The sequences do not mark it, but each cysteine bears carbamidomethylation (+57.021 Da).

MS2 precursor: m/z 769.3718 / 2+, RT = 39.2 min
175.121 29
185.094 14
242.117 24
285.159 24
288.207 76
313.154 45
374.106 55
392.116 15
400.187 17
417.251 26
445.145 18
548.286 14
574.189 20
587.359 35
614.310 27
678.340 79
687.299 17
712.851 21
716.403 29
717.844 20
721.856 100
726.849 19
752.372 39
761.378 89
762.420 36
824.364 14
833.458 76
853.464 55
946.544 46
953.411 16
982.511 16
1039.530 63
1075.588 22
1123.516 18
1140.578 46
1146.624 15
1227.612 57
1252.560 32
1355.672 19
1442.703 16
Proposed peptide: EDM[Oxidation]AEIATLNTGTR
Chance of being right: 99%
Other contenders: -
Formula: C61H104N18O26S | Calculated monoisotopic mass: 1536.7090 Da | Error: +13.0 ppm | Share of listed intensity explained: 25% | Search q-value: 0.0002 | Measured neutral mass: 1536.729 Da | Residues whose order the peaks leave open: E1-M3, T8-L9, N10-T13
Assigned peaks:
175.121: y1
548.286: y5
762.420: y7
833.458: y8
946.544: y9
1075.588: y10
1146.624: y11
392.116: b3
374.106: b3-H2O
445.145: b4-H2O
574.189: b5-H2O

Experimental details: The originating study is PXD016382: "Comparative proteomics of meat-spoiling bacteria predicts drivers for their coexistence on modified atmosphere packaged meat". Digested with trypsin. Run on Q Exactive HF-X, fragmented with HCD.